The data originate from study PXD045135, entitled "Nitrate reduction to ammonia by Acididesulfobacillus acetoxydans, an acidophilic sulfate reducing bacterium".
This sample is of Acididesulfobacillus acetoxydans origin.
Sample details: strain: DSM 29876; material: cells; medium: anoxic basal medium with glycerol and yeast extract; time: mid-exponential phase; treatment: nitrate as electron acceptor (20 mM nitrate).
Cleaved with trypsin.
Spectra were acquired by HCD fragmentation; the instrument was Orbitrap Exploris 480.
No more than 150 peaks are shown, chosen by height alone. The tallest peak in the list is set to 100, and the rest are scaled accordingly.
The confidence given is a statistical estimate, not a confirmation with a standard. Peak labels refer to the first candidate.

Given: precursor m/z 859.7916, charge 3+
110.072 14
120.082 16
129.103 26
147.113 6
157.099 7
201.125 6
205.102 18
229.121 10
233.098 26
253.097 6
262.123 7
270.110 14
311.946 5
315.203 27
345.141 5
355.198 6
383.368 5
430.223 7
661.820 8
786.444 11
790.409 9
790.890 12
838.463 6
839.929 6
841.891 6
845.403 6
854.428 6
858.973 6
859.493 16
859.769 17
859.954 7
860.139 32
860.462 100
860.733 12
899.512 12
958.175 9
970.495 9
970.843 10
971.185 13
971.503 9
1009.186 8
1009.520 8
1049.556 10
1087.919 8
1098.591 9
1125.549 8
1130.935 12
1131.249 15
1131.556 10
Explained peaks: 147.113 [y1 +K], 315.203 [y3 +PA], 430.223 [y4 +D], 786.444 [y8], 899.512 [y9 +I], 270.110 [b3 +PGD], 661.820 [b12(2+)], 839.929 [b15(2+) +WAV], 129.103 [y1-18], 201.125 [y2-17], 110.072 [imm(H)], 120.082 [imm(F)]
Suggested sequence: PGDIQEFLSHPTWAVIGVSLDPAK 0.90
Mods: none; Elemental formula: C119H181N29O35; Mass error: +9.9 ppm; Bond coverage: 7 of 23; Protein's organism: Acididesulfobacillus acetoxydans